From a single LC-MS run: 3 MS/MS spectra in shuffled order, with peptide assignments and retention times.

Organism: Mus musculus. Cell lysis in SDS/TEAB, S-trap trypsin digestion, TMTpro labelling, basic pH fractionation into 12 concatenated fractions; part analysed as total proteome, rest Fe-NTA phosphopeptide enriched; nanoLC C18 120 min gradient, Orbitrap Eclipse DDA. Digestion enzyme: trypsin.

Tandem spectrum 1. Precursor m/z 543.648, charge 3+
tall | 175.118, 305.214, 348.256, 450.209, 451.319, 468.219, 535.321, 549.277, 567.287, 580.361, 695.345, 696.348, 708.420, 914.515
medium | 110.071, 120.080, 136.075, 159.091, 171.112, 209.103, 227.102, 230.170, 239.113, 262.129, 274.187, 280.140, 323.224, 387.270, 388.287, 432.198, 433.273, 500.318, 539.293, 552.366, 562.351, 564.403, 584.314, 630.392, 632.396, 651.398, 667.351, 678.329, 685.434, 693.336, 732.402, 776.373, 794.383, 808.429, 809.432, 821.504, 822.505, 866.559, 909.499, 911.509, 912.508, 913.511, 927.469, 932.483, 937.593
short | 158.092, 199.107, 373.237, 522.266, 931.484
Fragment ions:
| m/z | ion |
|---|---|
| 451.319 | y1 |
| 580.361 | y2 |
| 651.398 | y3 |
| 708.420 | y4 |
| 821.504 | y5 |
| 209.103 | b2 |
| 280.140 | b3 |
| 468.219 | b5 |
| 567.287 | b6 |
| 695.345 | b7 |
| 808.429 | b8 |
| 562.351 | y2-18 |
| 262.129 | b3-18 |
| 450.209 | b5-18 |
| 549.277 | b6-18 |
| 539.293 | a6 |
| 667.351 | a7 |
| 171.112 | internal LG |
| 110.071 | H immonium |
| 305.214 | intact tag |
Candidates:
- HAASTVQILGAEK(tmtpro)	confident, 99%
Retention time: 59.0 min

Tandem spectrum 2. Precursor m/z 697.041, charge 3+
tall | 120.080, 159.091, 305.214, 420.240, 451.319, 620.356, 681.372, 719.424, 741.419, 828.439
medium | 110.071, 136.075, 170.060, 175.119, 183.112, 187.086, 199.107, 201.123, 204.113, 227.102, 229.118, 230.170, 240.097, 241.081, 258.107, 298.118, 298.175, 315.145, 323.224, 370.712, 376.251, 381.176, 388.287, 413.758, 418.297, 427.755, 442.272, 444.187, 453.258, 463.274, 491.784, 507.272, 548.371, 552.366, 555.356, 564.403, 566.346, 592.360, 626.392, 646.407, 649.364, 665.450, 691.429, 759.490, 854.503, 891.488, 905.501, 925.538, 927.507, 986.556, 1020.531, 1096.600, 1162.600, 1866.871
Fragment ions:
| m/z | ion |
|---|---|
| 451.319 | y1 |
| 566.346 | y2 |
| 681.372 | y3 |
| 828.439 | y4 |
| 927.507 | y5 |
| 420.240 | b1 |
| 507.272 | b2 |
| 620.356 | b3 |
| 719.424 | b4 |
| 905.501 | b5 |
| 1162.600 | b7 |
| 592.360 | a3 |
| 691.429 | a4 |
| 183.112 | internal SI-18 |
| 201.123 | internal SI |
| 229.118 | internal EV |
| 240.097 | internal QE-18 |
| 258.107 | internal QE |
| 315.145 | internal WQ |
| 444.187 | internal WQE |
| 120.080 | F immonium |
| 159.091 | W immonium |
| 305.214 | intact tag |
Candidates:
- (tmtpro)-N(deam)SIVWQEVFDDK(tmtpro)	confident, 99%
Retention time: 110.7 min

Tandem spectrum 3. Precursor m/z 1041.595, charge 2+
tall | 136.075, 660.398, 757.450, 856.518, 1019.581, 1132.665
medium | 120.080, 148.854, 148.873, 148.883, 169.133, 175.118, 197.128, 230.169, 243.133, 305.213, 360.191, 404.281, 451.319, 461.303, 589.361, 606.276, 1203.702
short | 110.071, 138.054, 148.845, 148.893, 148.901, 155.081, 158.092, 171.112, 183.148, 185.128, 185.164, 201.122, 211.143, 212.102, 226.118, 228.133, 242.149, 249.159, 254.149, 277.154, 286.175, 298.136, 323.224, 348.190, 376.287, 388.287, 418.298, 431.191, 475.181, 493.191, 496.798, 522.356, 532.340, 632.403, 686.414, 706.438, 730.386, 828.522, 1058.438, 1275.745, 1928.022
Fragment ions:
| m/z | ion |
|---|---|
| 404.281 | b1 |
| 461.303 | b2 |
| 532.340 | b3 |
| 589.361 | b4 |
| 660.398 | b5 |
| 757.450 | b6 |
| 856.518 | b7 |
| 1019.581 | b8 |
| 1132.665 | b9 |
| 1203.702 | b10 |
| 286.175 | y3-18 |
| 376.287 | a1 |
| 632.403 | a5 |
| 828.522 | a7 |
| 169.133 | internal PV-28 |
| 171.112 | internal AV |
| 185.128 | internal LA |
| 197.128 | internal PV |
| 226.118 | internal GAP |
| 242.149 | internal AAV |
| 243.133 | internal LE |
| 249.159 | internal YL-28 |
| 277.154 | internal YL |
| 348.190 | internal YLA |
| 360.191 | internal PVY |
| 136.075 | Y immonium |
| 305.213 | intact tag |
Candidates:
- (tmtpro)-VGAGAPVYLAAVLEYLTA	confident, 99%
Retention time: 135.0 min